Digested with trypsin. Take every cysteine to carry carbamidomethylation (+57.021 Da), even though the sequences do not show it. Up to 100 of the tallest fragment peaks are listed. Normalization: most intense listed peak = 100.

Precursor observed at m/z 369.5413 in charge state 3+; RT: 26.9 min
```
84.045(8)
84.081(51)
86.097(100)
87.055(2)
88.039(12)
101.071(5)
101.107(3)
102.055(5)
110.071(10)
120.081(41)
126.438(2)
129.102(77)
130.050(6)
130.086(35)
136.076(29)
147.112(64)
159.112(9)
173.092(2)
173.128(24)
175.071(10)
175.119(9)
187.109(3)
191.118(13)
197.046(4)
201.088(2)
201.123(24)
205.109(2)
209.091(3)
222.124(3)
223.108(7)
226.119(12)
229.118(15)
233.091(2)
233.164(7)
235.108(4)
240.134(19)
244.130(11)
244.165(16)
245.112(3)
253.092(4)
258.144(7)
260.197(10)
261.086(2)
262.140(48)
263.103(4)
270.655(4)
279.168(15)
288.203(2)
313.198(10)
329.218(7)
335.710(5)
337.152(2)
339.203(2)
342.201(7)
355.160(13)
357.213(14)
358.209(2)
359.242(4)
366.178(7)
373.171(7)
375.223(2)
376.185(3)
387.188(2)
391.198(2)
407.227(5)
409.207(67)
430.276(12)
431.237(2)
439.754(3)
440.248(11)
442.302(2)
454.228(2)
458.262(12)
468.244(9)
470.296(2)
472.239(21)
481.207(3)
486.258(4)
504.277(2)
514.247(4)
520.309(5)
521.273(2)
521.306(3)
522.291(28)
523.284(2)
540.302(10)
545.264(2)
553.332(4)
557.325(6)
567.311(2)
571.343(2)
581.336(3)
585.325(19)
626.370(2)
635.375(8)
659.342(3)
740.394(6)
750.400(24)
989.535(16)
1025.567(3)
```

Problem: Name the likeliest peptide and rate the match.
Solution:
* VEKDILFDK (confidence 0.99)

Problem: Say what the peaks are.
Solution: 84.045 is immonium E-H2O, 84.081 is immonium K-NH3, 86.097 is immonium L/I, 88.039 is immonium D, 101.107 is immonium K, 102.055 is immonium E, 120.081 is immonium F, 129.102 is y1-H2O, 130.086 is y1-NH3, 147.112 is y1, 201.123 is a2, 205.109 is y3^2, 229.118 is b2, 235.108 is internal FD-CO, 240.134 is internal EK-H2O, 244.130 is y2-H2O, 245.112 is y2-NH3, 258.144 is internal EK, 262.140 is y2, 263.103 is internal FD, 329.218 is a3, 339.203 is b3-H2O, 342.201 is internal DIL, 355.160 is internal EKD-H2O, 357.213 is b3, 373.171 is internal EKD, 376.185 is internal LFD, 391.198 is y3-H2O, 409.207 is y3, 431.237 is y7-NH3^2, 439.754 is y7^2, 454.228 is b4-H2O, 470.296 is internal KDIL, 472.239 is b4, 486.258 is internal EKDI, 504.277 is y8^2, 522.291 is y4, 557.325 is a5, 567.311 is b5-H2O, 585.325 is b5, 635.375 is y5, 750.400 is y6, 989.535 is y8-H2O

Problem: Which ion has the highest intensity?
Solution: The ion at m/z 86.097 is immonium L/I, corresponding to the immonium ion of leucine or isoleucine.